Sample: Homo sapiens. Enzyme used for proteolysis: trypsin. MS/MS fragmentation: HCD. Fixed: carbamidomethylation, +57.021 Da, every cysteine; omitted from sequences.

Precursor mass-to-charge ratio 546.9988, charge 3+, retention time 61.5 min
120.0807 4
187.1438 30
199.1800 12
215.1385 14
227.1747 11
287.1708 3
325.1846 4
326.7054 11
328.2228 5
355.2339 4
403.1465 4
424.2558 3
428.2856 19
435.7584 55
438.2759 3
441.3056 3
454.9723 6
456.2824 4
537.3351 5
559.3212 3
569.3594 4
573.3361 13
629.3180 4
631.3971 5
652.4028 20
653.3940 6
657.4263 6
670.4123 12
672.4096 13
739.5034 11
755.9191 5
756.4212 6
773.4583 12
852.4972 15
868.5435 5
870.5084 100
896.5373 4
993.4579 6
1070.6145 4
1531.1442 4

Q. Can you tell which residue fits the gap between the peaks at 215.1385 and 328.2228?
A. Peak-to-peak difference 113.0843; matches leucine or isoleucine (L/I), residue mass 113.0841.

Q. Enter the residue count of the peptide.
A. Peptide length = 15 residues.

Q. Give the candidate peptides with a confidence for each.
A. TIIIQTVPTLMPLAK
Assignment confidence: secure, 99%

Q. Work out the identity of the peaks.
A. 187.1438 a2+, 199.1800 internal II-CO, 215.1385 b2+, 227.1747 internal II, 328.2228 b3+, 355.2339 internal IIQ, 428.2856 y4+, 435.7584 y8++, 441.3056 b4+, 456.2824 internal IIQT, 559.3212 y5+, 569.3594 b5+, 652.4028 b6-H2O+, 670.4123 b6+, 672.4096 y6+, 773.4583 y7+, 852.4972 y8-H2O+, 870.5084 y8+